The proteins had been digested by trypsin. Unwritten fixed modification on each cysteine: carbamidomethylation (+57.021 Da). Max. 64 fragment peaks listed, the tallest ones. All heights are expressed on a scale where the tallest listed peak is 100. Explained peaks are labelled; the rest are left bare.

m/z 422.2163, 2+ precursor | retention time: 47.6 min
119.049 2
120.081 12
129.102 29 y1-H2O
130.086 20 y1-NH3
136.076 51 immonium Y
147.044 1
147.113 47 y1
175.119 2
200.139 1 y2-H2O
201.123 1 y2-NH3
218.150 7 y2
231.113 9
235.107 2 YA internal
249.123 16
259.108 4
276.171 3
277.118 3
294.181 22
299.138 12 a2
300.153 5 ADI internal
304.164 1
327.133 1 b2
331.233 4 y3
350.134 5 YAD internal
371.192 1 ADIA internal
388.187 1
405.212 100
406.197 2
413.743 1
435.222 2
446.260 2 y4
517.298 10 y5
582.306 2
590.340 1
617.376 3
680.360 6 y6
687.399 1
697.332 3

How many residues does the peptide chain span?
Residues: 7.

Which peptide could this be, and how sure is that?
YYADIAK
How sure: 0.99

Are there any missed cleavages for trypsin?
No, none.

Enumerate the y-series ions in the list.
y1, y2, y3, y4, y5 and y6.

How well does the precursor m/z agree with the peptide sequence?
The expected m/z is 422.2160, making the error +0.7 ppm.